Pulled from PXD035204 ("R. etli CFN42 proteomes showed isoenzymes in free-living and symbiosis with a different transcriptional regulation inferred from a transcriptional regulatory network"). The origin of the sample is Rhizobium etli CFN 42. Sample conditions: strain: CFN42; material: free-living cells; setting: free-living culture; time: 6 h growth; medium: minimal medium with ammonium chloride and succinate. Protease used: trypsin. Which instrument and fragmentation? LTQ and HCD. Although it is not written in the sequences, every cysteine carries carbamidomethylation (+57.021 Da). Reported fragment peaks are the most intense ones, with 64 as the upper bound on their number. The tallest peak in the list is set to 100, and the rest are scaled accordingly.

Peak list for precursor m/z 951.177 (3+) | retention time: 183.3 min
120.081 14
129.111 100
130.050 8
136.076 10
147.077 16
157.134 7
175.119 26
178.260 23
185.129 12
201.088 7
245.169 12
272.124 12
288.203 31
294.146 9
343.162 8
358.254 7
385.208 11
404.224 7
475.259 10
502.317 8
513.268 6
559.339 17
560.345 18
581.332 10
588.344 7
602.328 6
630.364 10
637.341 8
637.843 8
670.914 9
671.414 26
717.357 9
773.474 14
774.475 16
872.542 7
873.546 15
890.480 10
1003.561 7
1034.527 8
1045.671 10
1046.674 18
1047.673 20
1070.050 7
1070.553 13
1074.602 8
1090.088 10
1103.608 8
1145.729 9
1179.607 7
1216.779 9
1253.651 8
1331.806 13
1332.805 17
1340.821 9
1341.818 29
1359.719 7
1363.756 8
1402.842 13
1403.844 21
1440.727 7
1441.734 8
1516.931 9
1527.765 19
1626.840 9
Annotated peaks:
y1+ 175.12
y2+ 288.20
y13+ 1440.73
y14+ 1527.77
y15+ 1626.84
y20++ 1034.53
y21++ 1070.05
b2+ 185.13
b4+ 385.21
b6-H2O+ 581.33
a2+ 157.13
y21++ iso1 1070.55
y13+ iso1 1441.73
Suggested sequence: ALAETLIAGGLDVVSGGTDNHLMLVDLR with an M+1 precursor
P(correct): 0.90
Modifications: none; Chemical formula: C123H208N34O41S; Monoisotopic mass: 2849.4957 Da; Explained intensity: 20%; Protein: Serine hydroxymethyltransferase (glyA, Q2KA25); Protein positions: 302-329; Organism: Rhizobium etli; Observed mass: 2850.509 Da (M+1 peak); Order taken from the database: A1-L2, A3-E4, T5-I7, G9-V13, G16-D26